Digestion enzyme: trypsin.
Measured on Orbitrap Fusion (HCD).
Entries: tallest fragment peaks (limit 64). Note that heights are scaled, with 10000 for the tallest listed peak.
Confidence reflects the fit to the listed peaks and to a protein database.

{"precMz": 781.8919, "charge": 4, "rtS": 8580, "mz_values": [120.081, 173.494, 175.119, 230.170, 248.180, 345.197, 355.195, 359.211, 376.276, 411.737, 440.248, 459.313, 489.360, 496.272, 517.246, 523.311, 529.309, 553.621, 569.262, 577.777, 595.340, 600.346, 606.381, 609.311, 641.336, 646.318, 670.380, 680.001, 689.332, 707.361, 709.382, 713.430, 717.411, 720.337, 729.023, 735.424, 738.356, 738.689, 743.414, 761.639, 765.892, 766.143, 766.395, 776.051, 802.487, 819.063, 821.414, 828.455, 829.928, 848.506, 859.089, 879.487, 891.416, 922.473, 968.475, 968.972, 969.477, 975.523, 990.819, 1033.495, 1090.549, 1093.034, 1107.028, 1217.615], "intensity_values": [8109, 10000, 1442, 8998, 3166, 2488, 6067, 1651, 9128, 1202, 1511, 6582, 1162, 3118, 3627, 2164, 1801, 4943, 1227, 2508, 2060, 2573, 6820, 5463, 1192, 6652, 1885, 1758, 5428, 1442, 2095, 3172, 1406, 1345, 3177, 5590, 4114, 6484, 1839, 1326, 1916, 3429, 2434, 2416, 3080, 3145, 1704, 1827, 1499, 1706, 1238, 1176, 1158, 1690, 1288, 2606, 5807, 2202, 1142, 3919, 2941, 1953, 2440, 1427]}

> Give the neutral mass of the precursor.
It is 3123.538 Da, since (m/z − 1.00728) × 4 gives that value.

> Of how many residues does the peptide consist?
The peptide has 20 residues.

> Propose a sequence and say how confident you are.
{"(tmt)-DGDK(tmt)NNDGRIDYDEFLEFM(ox)K(tmt)": "very strong, 99%"}

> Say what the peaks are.
120.081 is imm. F, 230.170 is tag ion, 345.197 is b1, 376.276 is y1, 459.313 is y2-CH4SO, 517.246 is b3, 523.311 is y2, 553.621 is b11³⁺, 606.381 is y3-CH4SO, 609.311 is b7²⁺, 646.318 is b13³⁺, 670.380 is y3, 689.332 is b14³⁺, 707.361 is b9-NH3²⁺, 735.424 is y4-CH4SO, 738.356 is b15³⁺, 738.689 is b15³⁺ M+1, 765.892 is parent-CH4SO⁴⁺, 766.143 is parent-CH4SO⁴⁺ M+1, 766.395 is parent-CH4SO⁴⁺ M+2, 776.051 is b16³⁺, 819.063 is b17³⁺, 821.414 is b11-NH3²⁺, 829.928 is b11²⁺, 848.506 is y5-CH4SO, 968.972 is b13²⁺, 969.477 is b13²⁺ M+1, 1033.495 is b14²⁺, 1107.028 is b15²⁺, 1217.615 is b7

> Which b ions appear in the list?
b1, b3, b7, b11, b13, b14, b15, b16 and b17.

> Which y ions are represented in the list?
y1, y2 and y3.

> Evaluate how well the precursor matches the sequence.
-1.4 ppm, based on a calculated m/z of 781.8930.